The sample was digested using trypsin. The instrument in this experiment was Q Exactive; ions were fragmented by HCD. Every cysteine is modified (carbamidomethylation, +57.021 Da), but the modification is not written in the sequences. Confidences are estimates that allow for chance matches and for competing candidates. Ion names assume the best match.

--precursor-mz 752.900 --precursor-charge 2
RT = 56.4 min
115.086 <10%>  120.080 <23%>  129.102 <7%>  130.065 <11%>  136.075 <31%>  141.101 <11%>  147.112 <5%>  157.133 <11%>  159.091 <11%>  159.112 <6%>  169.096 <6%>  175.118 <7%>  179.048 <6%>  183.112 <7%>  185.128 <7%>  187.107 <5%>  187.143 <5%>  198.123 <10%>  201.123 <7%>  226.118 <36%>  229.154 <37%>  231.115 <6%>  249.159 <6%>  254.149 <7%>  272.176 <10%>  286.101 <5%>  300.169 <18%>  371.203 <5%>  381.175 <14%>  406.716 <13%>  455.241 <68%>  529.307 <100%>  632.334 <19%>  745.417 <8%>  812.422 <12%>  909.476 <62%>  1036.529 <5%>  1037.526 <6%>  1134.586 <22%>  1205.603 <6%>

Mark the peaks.
175.118 = y1, 529.307 = y5, 812.422 = y8, 406.716 = y8++, 909.476 = y9, 455.241 = y9++, 1037.526 = y10, 1134.586 = y11, 300.169 = b2, 371.203 = b3, 272.176 = a2, 141.101 = internal AP-CO, 169.096 = internal AP, 183.112 = internal SL-H2O, 198.123 = internal PQ-CO, 201.123 = internal SL, 226.118 = internal PQ, 381.175 = internal PPAD, 159.091 = imm W

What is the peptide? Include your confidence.
LWAPQPPADPGSLR, probability 99%

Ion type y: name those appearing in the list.
y1, y5, y8, y9, y10 and y11.

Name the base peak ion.
What appears at m/z 529.307 is y5, namely the last 5 residues (PGSLR), charge 1+.

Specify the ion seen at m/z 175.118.
The ion y1 gives the peak at m/z 175.118; it corresponds to the last residue (R), charge 1+.